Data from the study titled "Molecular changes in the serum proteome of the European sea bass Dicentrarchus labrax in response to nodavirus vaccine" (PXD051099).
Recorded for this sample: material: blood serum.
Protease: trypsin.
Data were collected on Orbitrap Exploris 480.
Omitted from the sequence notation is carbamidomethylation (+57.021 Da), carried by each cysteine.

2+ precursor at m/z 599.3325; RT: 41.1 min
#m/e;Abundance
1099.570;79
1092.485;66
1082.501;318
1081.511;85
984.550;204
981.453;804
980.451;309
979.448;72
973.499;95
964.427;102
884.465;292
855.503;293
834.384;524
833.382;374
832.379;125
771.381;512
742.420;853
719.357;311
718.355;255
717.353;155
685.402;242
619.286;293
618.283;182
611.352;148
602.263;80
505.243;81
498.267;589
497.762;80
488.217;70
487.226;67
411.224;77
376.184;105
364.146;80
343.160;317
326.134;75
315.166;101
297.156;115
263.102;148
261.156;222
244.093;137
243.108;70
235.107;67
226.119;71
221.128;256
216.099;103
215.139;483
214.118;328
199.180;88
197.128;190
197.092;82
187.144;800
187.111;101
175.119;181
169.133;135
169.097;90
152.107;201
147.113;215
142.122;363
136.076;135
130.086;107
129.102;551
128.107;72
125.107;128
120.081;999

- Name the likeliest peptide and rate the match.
  VNEIGPQALTR
Confidence: 99%

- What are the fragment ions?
  175.119 is y1 +R | 685.402 is y6 | 742.420 is y7 +G | 855.503 is y8 +I | 984.550 is y9 +E | 214.118 is b2 +VN | 343.160 is b3 +E | 197.092 is b2-NH3 | 326.134 is b3-NH3 | 315.166 is a3

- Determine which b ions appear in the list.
  b2 and b3.

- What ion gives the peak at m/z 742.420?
  m/z 742.420 is labelled y7, which refers to the last 7 residues (GPQALTR), charge 1+.

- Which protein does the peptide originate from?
  Ba1 globin, like (hbba1, A0A8C4DPK7), residues 21 to 31 (not unique: other genes encoding it, 1).

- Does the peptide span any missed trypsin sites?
  None present.